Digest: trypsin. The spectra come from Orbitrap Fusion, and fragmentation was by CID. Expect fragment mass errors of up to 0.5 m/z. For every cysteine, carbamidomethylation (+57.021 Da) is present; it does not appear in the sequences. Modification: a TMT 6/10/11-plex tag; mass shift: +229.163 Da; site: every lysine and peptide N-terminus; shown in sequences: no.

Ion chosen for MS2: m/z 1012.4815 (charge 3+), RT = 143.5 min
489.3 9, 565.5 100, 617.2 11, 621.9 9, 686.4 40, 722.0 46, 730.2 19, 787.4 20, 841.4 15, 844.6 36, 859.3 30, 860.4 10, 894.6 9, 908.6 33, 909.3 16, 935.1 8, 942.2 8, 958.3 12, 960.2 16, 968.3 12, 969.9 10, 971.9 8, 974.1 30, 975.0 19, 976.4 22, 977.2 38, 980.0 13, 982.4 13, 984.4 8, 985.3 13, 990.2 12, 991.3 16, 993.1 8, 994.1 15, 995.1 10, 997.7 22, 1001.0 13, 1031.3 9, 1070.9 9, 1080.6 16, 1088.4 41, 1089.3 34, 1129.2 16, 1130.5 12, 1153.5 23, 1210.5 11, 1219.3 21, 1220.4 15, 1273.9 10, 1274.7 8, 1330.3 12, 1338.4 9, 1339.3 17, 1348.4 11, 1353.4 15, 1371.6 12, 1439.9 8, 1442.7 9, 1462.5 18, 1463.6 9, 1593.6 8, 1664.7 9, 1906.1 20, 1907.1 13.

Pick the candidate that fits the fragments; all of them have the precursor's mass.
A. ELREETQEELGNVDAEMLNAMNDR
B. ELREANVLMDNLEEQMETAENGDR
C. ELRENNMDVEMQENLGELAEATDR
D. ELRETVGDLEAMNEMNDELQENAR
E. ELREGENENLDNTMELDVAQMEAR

Option: D; peptide: ELRETVGDLEAMNEMNDELQENAR. b and y ions with a match: 2 for A, 3 for B, 5 for C, 28 for D and 2 for E.

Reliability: 99%
What each peak is: b8^2+ = 565.5 | y5 = 617.2 | b9^2+ = 621.9 | b10^2+ = 686.4 | b11^2+ = 722.0 | y6 = 730.2 | b12^2+ = 787.4 | b5-17 or y7-18 = 841.4 | b13^2+ = 844.6 | y7 = 859.3 | y7 isotope = 860.4 | b14^2+ = 908.6 | b15^2+ = 974.1 | y9 = 1088.4 | b18^2+ = 1153.5 | b19^2+ = 1210.5 | b21^2+ = 1338.4 | y23^2+ = 1339.3 | y11 = 1348.4 | b10 = 1371.6 | b11 = 1442.7 | y12 = 1462.5 | y12 isotope = 1463.6 | y13 = 1593.6 | y14 = 1664.7